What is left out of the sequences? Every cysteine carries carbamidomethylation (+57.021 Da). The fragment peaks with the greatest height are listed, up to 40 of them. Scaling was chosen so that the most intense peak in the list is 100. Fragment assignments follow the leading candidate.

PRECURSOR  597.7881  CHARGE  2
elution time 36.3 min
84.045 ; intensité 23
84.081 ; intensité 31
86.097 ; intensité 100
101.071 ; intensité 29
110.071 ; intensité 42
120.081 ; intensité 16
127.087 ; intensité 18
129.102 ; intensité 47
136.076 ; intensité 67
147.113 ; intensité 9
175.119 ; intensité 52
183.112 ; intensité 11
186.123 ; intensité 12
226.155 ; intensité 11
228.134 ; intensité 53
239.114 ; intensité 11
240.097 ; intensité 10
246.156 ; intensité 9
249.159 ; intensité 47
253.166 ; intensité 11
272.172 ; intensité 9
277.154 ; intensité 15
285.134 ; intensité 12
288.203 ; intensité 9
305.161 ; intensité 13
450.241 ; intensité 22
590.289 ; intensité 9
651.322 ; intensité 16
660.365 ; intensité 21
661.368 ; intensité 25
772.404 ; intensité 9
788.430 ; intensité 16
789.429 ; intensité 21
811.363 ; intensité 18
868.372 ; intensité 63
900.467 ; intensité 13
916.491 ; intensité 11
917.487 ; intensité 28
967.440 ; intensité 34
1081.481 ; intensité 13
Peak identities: y1 +R at 175.119 | y3 +QF at 450.241 | y5 +SN at 651.322 | y7 +GC at 868.372 | y8 +V at 967.440 | y9 +N at 1081.481 | b2 +IN at 228.134 | y2-NH3 at 305.161 | Imm-Q-NH3 at 84.045 | Imm-L/I at 86.097 | Imm-Q at 101.071 | Imm-F at 120.081
Likeliest peptide: INVGCSNQFR 99%
Modified residues: only the fixed ones
Elemental formula: C49H79N17O16S
Mass error: +0.4 ppm
Intensity explained: 44%
Bond coverage: 6 of 9
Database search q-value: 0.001
Protein match: Reelin (DPMN_131701, A0A9D4FR46)
Residues: 111-120
Taxon: Dreissena polymorpha
Observed mass: 1193.562 Da
Cleavage: one end was not made by the enzyme
Stretches of unproven order: G4-C5, S6-N7, Q8-F9

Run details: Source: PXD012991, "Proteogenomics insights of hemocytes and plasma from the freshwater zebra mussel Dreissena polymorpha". The sample was sourced from Dreissena polymorpha. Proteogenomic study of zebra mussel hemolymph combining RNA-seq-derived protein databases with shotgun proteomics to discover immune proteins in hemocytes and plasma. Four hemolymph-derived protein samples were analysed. Proteins were cut into peptides with trypsin. MS instrument: Q Exactive.